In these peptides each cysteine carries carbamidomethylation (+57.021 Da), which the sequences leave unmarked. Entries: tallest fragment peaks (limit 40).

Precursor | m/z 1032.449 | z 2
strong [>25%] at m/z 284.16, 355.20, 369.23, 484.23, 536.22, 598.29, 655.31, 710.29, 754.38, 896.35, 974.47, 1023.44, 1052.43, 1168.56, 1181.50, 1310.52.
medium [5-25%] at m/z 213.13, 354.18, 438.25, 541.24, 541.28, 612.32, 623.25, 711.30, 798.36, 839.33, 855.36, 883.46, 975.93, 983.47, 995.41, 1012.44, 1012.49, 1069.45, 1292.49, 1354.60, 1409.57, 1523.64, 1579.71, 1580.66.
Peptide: (ac)-AVAAEGGGVEEGVGESSS(ph)PPR
Confidence in the match: 98%
Modified residues: acetylation on the N-terminus and phosphorylation on S18
Calculated monoisotopic mass: 2062.8845 Da
Matched intensity: 85%
Neutral mass: 2062.883 Da
Order not fixed by the main ion series: V2-A3, P19-R21
Peak annotations: 369.23 -> y3; 536.22 -> y4; 623.25 -> y5; 710.29 -> y6; 839.33 -> y7; 896.35 -> y8; 995.41 -> y9; 1052.43 -> y10; 1181.50 -> y11; 1310.52 -> y12; 1523.64 -> y15; 1580.66 -> y16; 855.36 -> y17++; 975.93 -> y20++; 284.16 -> b3; 355.20 -> b4; 484.23 -> b5; 598.29 -> b7; 655.31 -> b8; 754.38 -> b9; 1012.44 -> b11; 1168.56 -> b13; 1354.60 -> b15; 438.25 -> y4-H3PO4; 798.36 -> y8-H3PO4; 1292.49 -> y12-H2O; 983.47 -> p-H3PO4++; 1023.44 -> p-H2O++

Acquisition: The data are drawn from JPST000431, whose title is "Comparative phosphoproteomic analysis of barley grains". Sample details: organism: Hordeum vulgare; material: seed embryo; extract: phosphopeptide enrichment (HAMMOC). Enzyme used for proteolysis: trypsin. Instrument | TripleTOF 5600.